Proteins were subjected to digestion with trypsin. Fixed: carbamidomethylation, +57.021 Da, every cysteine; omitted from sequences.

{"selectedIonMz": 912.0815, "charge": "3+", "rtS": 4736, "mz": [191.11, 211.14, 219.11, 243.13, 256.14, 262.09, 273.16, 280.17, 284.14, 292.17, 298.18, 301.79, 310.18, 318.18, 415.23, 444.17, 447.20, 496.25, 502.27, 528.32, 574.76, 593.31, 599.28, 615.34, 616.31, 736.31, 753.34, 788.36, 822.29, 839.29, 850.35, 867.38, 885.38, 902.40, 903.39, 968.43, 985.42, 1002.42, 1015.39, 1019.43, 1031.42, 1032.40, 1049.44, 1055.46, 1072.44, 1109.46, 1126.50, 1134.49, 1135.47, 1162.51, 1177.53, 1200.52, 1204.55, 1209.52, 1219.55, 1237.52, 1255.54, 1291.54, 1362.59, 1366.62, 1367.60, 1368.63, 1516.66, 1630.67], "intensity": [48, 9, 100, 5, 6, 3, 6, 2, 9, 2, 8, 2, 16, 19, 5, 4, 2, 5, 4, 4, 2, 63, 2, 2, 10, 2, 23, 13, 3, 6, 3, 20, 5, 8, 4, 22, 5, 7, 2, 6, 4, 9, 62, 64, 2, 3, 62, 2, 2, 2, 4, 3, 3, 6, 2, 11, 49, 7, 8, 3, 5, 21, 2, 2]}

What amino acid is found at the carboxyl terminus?
K, that is, lysine.

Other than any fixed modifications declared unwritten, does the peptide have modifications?
Affirmative: oxidation on M13.

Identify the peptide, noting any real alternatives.
AFVPISGFNGDNM(+15.99)LEASTNCPWYK
Match probability: 99%
Alternative assignments: none

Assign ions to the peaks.
y2 310.18, y3 496.25, y4 593.31, y5 753.34, y6 867.38, y7 968.43, y8 1055.46, y9 1126.50, y10 1255.54, y11 1368.63, b2 219.11, b3 318.18, b4 415.23, b5 528.32, b13 1366.62, y2-H2O 292.17, y5-NH3 736.31, y6-NH3 850.35, y10-H2O 1237.52, y21-NH3^2 1200.52, internal-PI 211.14, internal-LE 243.13, internal-PW-CO 256.14, internal-NM(+15.99) 262.09, internal-PIS-H2O 280.17, internal-PW 284.14, internal-PIS 298.18, internal-CPW 444.17, internal-PWY 447.20, internal-PISGF 502.27, internal-PISGFN 616.31